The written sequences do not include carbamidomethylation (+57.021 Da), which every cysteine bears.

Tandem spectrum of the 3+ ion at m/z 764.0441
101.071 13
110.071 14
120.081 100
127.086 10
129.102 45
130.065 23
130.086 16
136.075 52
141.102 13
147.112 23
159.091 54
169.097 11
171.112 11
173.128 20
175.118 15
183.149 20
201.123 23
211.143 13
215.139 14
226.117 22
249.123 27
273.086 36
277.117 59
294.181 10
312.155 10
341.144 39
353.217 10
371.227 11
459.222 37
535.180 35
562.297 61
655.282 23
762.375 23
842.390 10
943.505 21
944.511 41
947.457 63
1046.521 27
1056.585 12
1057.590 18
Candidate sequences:
* FEISIPQDWQVGQAEPNGFK: 90%
PTMs: none | Mass error: +1.7 ppm | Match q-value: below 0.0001 | Protein: PsbP domain-containing protein 3, chloroplastic (PPD3, Q9S720) | Protein positions: 98-117 | Observed mass: 2289.110 Da | Stretches of unproven order: F1-E2, I3-Q10, G12-Q13, A14-E15, P16-G18
Labelled peaks: [(120.081, "immonium F"), (947.457, "y9"), (562.297, "y5"), (277.117, "b2"), (159.091, "immonium W"), (129.102, "y1-H2O"), (341.144, "int(PQD)"), (459.222, "b4-H2O"), (1046.521, "y10"), (249.123, "a2"), (762.375, "y7"), (655.282, "int(PQDWQ)"), (201.123, "int(IS)"), (147.112, "y1"), (226.117, "int(PQ)"), (183.149, "int(IP-CO)"), (173.128, "int(IS-CO)"), (130.086, "y1-NH3"), (101.071, "immonium Q"), (211.143, "int(IP)"), (842.390, "y15-NH3^2"), (294.181, "y2")]

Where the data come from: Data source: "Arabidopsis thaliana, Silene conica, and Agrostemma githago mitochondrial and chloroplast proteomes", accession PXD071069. Conditions of this sample: organism: Arabidopsis thaliana; strain: Col-0; material: purified chloroplasts from rosette leaves; time: about 9 weeks after sowing; medium: potting mix, short day (10 h light); extract: PreOmics iST lysis, S-trap tryptic digest. Proteolysis: trypsin. Setup: Q Exactive HF, HCD.